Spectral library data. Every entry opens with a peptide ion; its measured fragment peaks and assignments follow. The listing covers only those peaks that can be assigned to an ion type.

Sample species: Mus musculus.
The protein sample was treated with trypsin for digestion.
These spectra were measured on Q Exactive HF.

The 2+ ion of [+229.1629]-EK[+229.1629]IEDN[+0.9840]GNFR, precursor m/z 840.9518
120.081 10 imm. F
158.093 10 y1-17
172.072 5 internal GN
175.119 24 y1
230.170 53 intact tag
287.098 2 internal N[+0.9840]GN
305.161 13 y2-17
322.187 7 y2
331.217 7 a1
359.213 11 b1
419.204 6 y3-17
476.225 2 y4-17
493.252 100 y4
537.316 10 b5^2
594.830 14 b6^2
608.279 40 y5
623.340 6 b7^2
661.848 3 y9^2
680.362 10 b8^2
688.476 6 a2
715.418 2 internal K[+229.1629]IED
716.471 13 b2
723.306 9 y6
753.895 2 b9^2
801.561 2 a3
829.552 2 b3
831.946 4 precursor-18^2
852.349 2 y7
958.597 3 b4
965.432 6 y8
1073.625 18 b5
1188.652 10 b6
1322.692 3 y9
1359.712 4 b8
Match confidence: 99%